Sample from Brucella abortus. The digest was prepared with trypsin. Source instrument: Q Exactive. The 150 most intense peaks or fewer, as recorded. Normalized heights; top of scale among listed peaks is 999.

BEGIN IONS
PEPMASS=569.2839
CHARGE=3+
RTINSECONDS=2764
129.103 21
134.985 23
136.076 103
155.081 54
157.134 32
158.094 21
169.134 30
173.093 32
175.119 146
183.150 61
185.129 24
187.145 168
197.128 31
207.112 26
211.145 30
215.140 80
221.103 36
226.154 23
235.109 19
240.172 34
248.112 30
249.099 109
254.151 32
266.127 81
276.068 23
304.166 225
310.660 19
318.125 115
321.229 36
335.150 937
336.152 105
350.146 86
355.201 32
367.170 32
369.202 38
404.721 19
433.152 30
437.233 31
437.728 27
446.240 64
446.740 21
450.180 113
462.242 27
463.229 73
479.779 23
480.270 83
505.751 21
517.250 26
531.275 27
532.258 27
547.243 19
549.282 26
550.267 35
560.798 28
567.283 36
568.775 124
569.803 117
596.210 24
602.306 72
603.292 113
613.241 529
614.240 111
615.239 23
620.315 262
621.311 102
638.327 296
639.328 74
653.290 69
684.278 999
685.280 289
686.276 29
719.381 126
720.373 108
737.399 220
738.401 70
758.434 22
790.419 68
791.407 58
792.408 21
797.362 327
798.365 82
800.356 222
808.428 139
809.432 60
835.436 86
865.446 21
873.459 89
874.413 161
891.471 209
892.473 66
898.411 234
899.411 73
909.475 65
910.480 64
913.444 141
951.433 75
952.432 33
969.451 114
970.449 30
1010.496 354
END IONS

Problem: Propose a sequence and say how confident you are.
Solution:
* QHTLSAVATLAYDC[+57.0215]R [near certain, 99%]

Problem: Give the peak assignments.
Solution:
  136.076 immonium Y
  155.081 int. AT-H2O
  157.134 int. LA-CO
  158.094 y1-NH3
  173.093 int. AT
  175.119 y1
  185.129 int. LA
  187.145 int. TL-CO
  197.128 int. TL-H2O
  207.112 int. AY-CO
  215.140 int. TL
  235.109 int. AY
  248.112 b2-H2O
  249.099 b2-NH3
  266.127 b2
  276.068 int. DC[+57.0215]
  310.660 b6-H2O 2+
  318.125 y2-NH3
  335.150 y2
  336.152 y2 iso1
  350.146 b3-NH3
  367.170 b3
  369.202 b7 2+
  404.721 b8 2+
  433.152 y3-NH3
  446.240 b9-H2O 2+
  446.740 b9-H2O 2+ iso1
  450.180 y3
  462.242 b4-H2O
  463.229 b4-NH3
  549.282 b5-H2O
  550.267 b5-NH3
  567.283 b5
  596.210 y4-NH3
  613.241 y4
  614.240 y4 iso1
  615.239 y4 iso2
  620.315 b6-H2O
  638.327 b6
  639.328 b6 iso1
  684.278 y5
  685.280 y5 iso1
  719.381 b7-H2O
  720.373 b7-NH3
  737.399 b7
  738.401 b7 iso1
  790.419 b8-H2O
  791.407 b8-NH3
  792.408 b8-NH3 iso1
  797.362 y6
  798.365 y6 iso1
  808.428 b8
  809.432 b8 iso1
  891.471 b9-H2O
  892.473 b9-H2O iso1
  898.411 y7
  899.411 y7 iso1
  909.475 b9
  910.480 b9 iso1
  951.433 y8-H2O
  952.432 y8-H2O iso1
  969.451 y8
  970.449 y8 iso1